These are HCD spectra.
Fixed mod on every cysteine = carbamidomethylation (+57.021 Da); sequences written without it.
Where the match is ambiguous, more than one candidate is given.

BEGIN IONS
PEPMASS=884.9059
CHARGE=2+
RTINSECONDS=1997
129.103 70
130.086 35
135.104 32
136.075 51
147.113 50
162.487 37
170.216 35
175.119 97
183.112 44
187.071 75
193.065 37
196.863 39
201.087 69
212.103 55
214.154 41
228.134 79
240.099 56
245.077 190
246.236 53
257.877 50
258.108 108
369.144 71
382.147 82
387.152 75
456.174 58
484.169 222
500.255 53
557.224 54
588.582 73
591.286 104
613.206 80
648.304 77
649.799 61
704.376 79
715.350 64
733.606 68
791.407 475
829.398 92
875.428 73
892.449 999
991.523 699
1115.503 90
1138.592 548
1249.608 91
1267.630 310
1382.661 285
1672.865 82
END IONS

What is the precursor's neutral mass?
1767.797 Da = 2 × (m/z − 1.00728).

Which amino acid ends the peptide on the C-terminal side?
Arginine (R).

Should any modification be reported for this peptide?
The answer is no.

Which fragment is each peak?
175.119 y1
187.071 b2
201.087 int AE
240.099 b3-H2O
245.077 int ED
258.108 b3
369.144 b4-H2O
387.152 b4
484.169 b5-H2O
591.286 y4
613.206 b6-H2O
704.376 y5
791.407 y6
875.428 y7-NH3
892.449 y7
991.523 y8
1138.592 y9
1249.608 y10-H2O
1267.630 y10
1382.661 y11

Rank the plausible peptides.
1) EGAEDEFVTSIETWR | 99%

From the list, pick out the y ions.
y1, y4, y5, y6, y7, y8, y9, y10 and y11.

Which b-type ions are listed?
b2, b3 and b4.

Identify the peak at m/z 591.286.
The peak at m/z 591.286 is y4: the last 4 residues (ETWR), charge 1+.

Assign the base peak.
The peak at m/z 892.449 is y7: the last 7 residues (TSIETWR), charge 1+.